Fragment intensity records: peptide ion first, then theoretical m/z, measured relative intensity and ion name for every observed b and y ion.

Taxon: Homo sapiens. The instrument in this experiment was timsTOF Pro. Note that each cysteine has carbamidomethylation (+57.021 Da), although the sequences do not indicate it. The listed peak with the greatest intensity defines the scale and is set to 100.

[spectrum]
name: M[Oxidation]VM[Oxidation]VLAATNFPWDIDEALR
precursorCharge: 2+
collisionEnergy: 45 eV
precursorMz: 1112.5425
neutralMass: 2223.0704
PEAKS
Peak: 394.146 / 40 <b3>
Peak: 493.215 / 35 <b4>
Peak: 606.299 / 100 <b5>
Peak: 677.336 / 27 <b6>
Peak: 716.394 / 29 <y6>
Peak: 748.373 / 28 <b7>
Peak: 831.421 / 12 <y7>
Peak: 963.464 / 28 <b9>
Peak: 1110.532 / 23 <b10>
Peak: 1114.553 / 17 <y9>
Peak: 1261.621 / 14 <y10>
Peak: 1476.712 / 14 <y12>
Peak: 1618.786 / 21 <y14>

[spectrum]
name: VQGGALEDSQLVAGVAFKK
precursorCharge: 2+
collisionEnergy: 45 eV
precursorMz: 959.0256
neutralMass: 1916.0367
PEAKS
Peak: 413.214 / 31 <b5>
Peak: 422.276 / 57 <y3>
Peak: 493.313 / 12 <y4>
Peak: 526.298 / 49 <b6>
Peak: 649.403 / 64 <y6>
Peak: 655.341 / 22 <b7>
Peak: 720.440 / 100 <y7>
Peak: 770.368 / 56 <b8>
Peak: 819.509 / 51 <y8>
Peak: 932.593 / 38 <y9>
Peak: 1060.651 / 58 <y10>
Peak: 1098.543 / 43 <b11>
Peak: 1147.683 / 38 <y11>
Peak: 1262.710 / 12 <y12>
Peak: 1268.648 / 52 <b13>
Peak: 1325.670 / 60 <b14>
Peak: 1391.753 / 41 <y13>
Peak: 1689.917 / 31 <y17>

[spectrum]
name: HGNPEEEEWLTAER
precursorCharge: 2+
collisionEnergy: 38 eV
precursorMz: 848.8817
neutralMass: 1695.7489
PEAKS
Peak: 195.088 / 48 <b2>
Peak: 304.162 / 50 <y2>
Peak: 309.131 / 61 <b3>
Peak: 375.199 / 19 <y3>
Peak: 406.183 / 27 <b4>
Peak: 476.246 / 39 <y4>
Peak: 535.226 / 62 <b5>
Peak: 589.330 / 100 <y5>
Peak: 664.269 / 38 <b6>
Peak: 775.410 / 50 <y6>
Peak: 793.311 / 9 <b7>
Peak: 904.452 / 44 <y7>
Peak: 922.354 / 32 <b8>
Peak: 1033.495 / 35 <y8>
Peak: 1108.433 / 48 <b9>
Peak: 1162.537 / 9 <y9>
Peak: 1291.580 / 9 <y10>
Peak: 1388.633 / 11 <y11>
Peak: 1393.602 / 38 <b12>
Peak: 1502.676 / 36 <y12>
Peak: 1522.645 / 9 <b13>
Peak: 1559.697 / 10 <y13>

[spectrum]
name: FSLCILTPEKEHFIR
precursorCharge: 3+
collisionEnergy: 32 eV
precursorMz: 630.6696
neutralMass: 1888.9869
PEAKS
Peak: 235.108 / 22 <b2>
Peak: 348.192 / 12 <b3>
Peak: 415.238 / 32 <y6^2+>
Peak: 435.271 / 17 <y3>
Peak: 479.759 / 50 <y7^2+>
Peak: 508.222 / 24 <b4>
Peak: 528.285 / 100 <y8^2+>
Peak: 572.330 / 26 <y4>
Peak: 578.809 / 65 <y9^2+>
Peak: 635.351 / 20 <y10^2+>
Peak: 691.893 / 61 <y11^2+>
Peak: 701.373 / 22 <y5>
Peak: 771.909 / 31 <y12^2+>
Peak: 801.903 / 31 <b13^2+>
Peak: 828.451 / 23 <y13^2+>
Peak: 829.468 / 48 <y6>
Peak: 871.967 / 24 <y14^2+>
Peak: 958.510 / 4 <y7>
Peak: 1055.563 / 40 <y8>
Peak: 1156.611 / 12 <y9>
Peak: 1269.695 / 11 <y10>
Peak: 1382.779 / 23 <y11>

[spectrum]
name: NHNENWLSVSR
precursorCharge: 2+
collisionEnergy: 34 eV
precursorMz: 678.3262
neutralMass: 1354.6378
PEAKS
Peak: 252.109 / 54 <b2>
Peak: 366.152 / 72 <b3>
Peak: 448.251 / 100 <y4>
Peak: 495.195 / 74 <b4>
Peak: 561.336 / 81 <y5>
Peak: 747.415 / 60 <y6>
Peak: 795.317 / 32 <b6>
Peak: 861.458 / 42 <y7>
Peak: 908.401 / 8 <b7>
Peak: 990.500 / 54 <y8>
Peak: 995.433 / 19 <b8>
Peak: 1094.501 / 6 <b9>
Peak: 1104.543 / 58 <y9>

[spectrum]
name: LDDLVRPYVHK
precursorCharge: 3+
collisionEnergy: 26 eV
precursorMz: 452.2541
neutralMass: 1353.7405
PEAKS
Peak: 229.118 / 45 <b2>
Peak: 284.172 / 68 <y2>
Peak: 344.145 / 41 <b3>
Peak: 383.240 / 33 <y3>
Peak: 405.229 / 58 <b7^2+>
Peak: 449.767 / 51 <y7^2+>
Peak: 506.309 / 52 <y8^2+>
Peak: 546.303 / 45 <y4>
Peak: 563.822 / 81 <y9^2+>
Peak: 621.336 / 100 <y10^2+>
Peak: 643.356 / 14 <y5>
Peak: 799.457 / 34 <y6>
Peak: 898.526 / 37 <y7>
Peak: 972.515 / 20 <b8>
Peak: 1011.610 / 21 <y8>

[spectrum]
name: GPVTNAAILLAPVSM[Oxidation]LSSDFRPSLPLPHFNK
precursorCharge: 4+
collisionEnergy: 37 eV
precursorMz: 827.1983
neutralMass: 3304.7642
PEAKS
Peak: 321.672 / 52 <y5^2+>
Peak: 355.198 / 36 <b4>
Peak: 408.224 / 54 <y3>
Peak: 426.740 / 54 <y7^2+>
Peak: 483.282 / 32 <y8^2+>
Peak: 540.278 / 40 <b6>
Peak: 611.315 / 49 <b7>
Peak: 642.336 / 42 <y5>
Peak: 653.375 / 95 <y11^2+>
Peak: 724.399 / 39 <b8>
Peak: 726.909 / 39 <y12^2+>
Peak: 837.483 / 28 <b9>
Peak: 852.473 / 43 <y7>
Peak: 871.455 / 69 <y15^2+>
Peak: 950.567 / 35 <b10>
Peak: 1001.514 / 37 <y17^2+>
Peak: 1021.604 / 8 <b11>
Peak: 1045.030 / 100 <y18^2+>
Peak: 1094.565 / 33 <y19^2+>
Peak: 1143.091 / 57 <y20^2+>
Peak: 1149.641 / 25 <y10>
Peak: 1178.609 / 22 <y21^2+>

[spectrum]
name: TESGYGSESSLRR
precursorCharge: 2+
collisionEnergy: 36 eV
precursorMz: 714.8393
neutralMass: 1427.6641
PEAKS
Peak: 331.220 / 100 <y2>
Peak: 531.336 / 68 <y4>
Peak: 618.368 / 51 <y5>
Peak: 747.411 / 34 <y6>
Peak: 834.443 / 41 <y7>
Peak: 891.464 / 34 <y8>
Peak: 1054.528 / 65 <y9>
Peak: 1198.581 / 75 <y11>
Peak: 1254.560 / 69 <b12>

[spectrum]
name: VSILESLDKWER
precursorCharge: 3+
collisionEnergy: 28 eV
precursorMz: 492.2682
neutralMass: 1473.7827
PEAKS
Peak: 304.162 / 26 <y2>
Peak: 309.672 / 37 <y4^2+>
Peak: 423.727 / 29 <y6^2+>
Peak: 467.243 / 41 <y7^2+>
Peak: 490.241 / 43 <y3>
Peak: 531.764 / 33 <y8^2+>
Peak: 586.322 / 14 <b10^2+>
Peak: 588.306 / 100 <y9^2+>
Peak: 618.336 / 53 <y4>
Peak: 644.848 / 45 <y10^2+>
Peak: 688.364 / 30 <y11^2+>
Peak: 733.363 / 48 <y5>
Peak: 846.447 / 30 <y6>
Peak: 933.479 / 40 <y7>
Peak: 1062.521 / 40 <y8>
Peak: 1175.605 / 13 <y9>

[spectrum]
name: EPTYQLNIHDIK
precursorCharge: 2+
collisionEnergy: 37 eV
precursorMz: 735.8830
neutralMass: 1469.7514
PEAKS
Peak: 227.103 / 100 <b2>
Peak: 260.197 / 88 <y2>
Peak: 328.150 / 75 <b3>
Peak: 375.224 / 71 <y3>
Peak: 512.283 / 96 <y4>
Peak: 619.272 / 69 <b5>
Peak: 625.367 / 65 <y5>
Peak: 732.356 / 17 <b6>
Peak: 739.410 / 76 <y6>
Peak: 852.494 / 61 <y7>
Peak: 959.483 / 65 <b8>
Peak: 980.552 / 60 <y8>
Peak: 1143.616 / 39 <y9>
Peak: 1211.569 / 14 <b10>
Peak: 1244.663 / 42 <y10>